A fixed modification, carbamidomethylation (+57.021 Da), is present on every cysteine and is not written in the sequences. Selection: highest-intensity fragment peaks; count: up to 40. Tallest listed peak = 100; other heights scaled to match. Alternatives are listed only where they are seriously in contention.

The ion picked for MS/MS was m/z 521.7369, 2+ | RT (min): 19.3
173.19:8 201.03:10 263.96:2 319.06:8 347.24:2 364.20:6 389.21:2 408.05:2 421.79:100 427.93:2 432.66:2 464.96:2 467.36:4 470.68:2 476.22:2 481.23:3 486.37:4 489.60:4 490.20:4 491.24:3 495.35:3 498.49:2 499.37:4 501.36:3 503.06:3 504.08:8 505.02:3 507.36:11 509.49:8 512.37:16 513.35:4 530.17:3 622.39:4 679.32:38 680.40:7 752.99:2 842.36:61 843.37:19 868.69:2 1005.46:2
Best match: SLYGDCTAR
ID confidence: 0.99
Modifications: only the fixed ones | Elemental formula: C42H67N13O16S | Matched intensity: 76% | Protein: Arginine N-methyltransferase, putative (Tb10.70.3860, Q38BP3) | Species: Trypanosoma brucei | Measured neutral mass: 1041.459 Da | Residues whose order the peaks leave open: S1-L2, T7-R9
Fragment annotation: 421.79 y7^2, 842.36 y7, 679.32 y6, 843.37 y7+i, 512.37 precursor-H2O^2, 507.36 y4, 201.03 b2, 173.19 a2, 680.40 y6+i, 364.20 b3, 622.39 y5, 490.20 y4-NH3, 347.24 y3

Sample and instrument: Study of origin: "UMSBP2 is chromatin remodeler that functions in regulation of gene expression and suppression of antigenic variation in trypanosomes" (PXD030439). Sample from Trypanosoma brucei. Experimental condition: material: cell lysate; treatment: affinity pull-down with TbUMSBP2 bait; extract: high-salt eluate, SDS-PAGE gel band, tryptic digest. Peptides were generated by digestion with trypsin. Mass spectrometer LTQ Orbitrap, fragmentation CID. The fragment scans are low resolution (about ±0.5 m/z).